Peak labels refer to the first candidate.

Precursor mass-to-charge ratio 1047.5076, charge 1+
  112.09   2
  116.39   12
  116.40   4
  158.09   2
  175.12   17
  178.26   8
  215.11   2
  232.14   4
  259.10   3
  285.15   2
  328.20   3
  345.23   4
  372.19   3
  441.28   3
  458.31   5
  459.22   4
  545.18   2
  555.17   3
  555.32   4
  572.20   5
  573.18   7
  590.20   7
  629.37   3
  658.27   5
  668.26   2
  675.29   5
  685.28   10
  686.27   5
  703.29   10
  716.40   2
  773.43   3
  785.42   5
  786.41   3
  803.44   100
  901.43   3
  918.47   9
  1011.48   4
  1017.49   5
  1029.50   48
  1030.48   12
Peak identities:
* 175.12 = y1
* 232.14 = y2
* 345.23 = y3
* 458.31 = y4
* 629.37 = y6
* 716.40 = y7
* 803.44 = y8
* 918.47 = y9
* 590.20 = b6
* 703.29 = b7
* 555.32 = y5-NH3
* 785.42 = y8-H2O
* 786.41 = y8-NH3
* 901.43 = y9-NH3
* 572.20 = b6-H2O
* 573.18 = b6-NH3
* 685.28 = b7-H2O
* 686.27 = b7-NH3
* 675.29 = a7
* 1029.50 = parent-H2O
* 1030.48 = parent-NH3
* 259.10 = SGN internal
* 285.15 = GNL internal
* 372.19 = SGNL internal
* 112.09 = imm. R-NH3
Best candidate: EDSSGNLLGR
Confidence: 99%
Mods: none
Monoisotopic mass: 1046.4993 Da
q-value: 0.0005
Protein match: Cellular tumor antigen p53 (TP53, P04637)
Residues: 258-267
Species: Homo sapiens
Measured neutral mass: 1046.500 Da
Residues whose order the peaks leave open: G5-N6

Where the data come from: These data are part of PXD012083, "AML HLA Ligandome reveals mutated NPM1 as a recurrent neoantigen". Species: Homo sapiens. Cell lysis, HLA class I capture with W6/32 or HLA-DR capture with L243 on Protein A Sepharose, acetic acid elution, MWCO filtration, C18 StageTip desalting; nanoLC-MS/MS on in-house C18 columns, Orbitrap Elite (patients) or Fusion Lumos (cell lines). No protease was used to prepare these peptides. The fragments were produced by HCD.